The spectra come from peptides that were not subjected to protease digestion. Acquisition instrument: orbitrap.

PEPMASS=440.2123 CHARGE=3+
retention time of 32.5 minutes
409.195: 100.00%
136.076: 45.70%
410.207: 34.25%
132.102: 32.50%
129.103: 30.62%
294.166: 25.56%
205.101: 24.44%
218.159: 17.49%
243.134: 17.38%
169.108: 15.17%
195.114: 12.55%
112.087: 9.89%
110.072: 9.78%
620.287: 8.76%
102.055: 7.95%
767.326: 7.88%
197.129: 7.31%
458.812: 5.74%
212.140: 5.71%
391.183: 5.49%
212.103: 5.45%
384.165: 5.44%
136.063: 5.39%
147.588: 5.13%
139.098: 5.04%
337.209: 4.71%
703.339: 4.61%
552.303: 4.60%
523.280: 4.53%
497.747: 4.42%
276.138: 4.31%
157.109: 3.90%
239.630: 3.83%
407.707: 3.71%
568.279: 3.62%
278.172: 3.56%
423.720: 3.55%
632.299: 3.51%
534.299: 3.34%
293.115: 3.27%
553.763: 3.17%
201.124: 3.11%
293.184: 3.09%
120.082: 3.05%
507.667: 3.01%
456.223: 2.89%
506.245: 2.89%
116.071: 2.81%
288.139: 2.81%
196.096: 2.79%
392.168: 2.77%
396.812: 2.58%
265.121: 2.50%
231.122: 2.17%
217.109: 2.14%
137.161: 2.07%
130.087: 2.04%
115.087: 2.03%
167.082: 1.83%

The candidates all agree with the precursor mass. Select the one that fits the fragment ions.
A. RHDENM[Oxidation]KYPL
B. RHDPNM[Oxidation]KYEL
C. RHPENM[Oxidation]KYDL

Answer: B

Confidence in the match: very strong, 99%
Marked peaks: E immonium (102.055) | H immonium (110.072) | R-NH3 immonium (112.087) | y1 (132.102) | Y immonium (136.076) | b2^2 (147.588) | b3-H2O^2 (196.096) | b3^2 (205.101) | int(PN) (212.103) | y2-H2O (243.134) | int(YE-CO) (265.121) | int(M[Oxidation]K) (276.138) | int(YE) (293.115) | b2 (294.166) | b6^2 (384.165) | b3-H2O (391.183) | b3-NH3 (392.168) | b3 (409.195) | b4 (506.245) | y4-H2O (534.299) | y4 (552.303) | b5 (620.287) | b6 (767.326)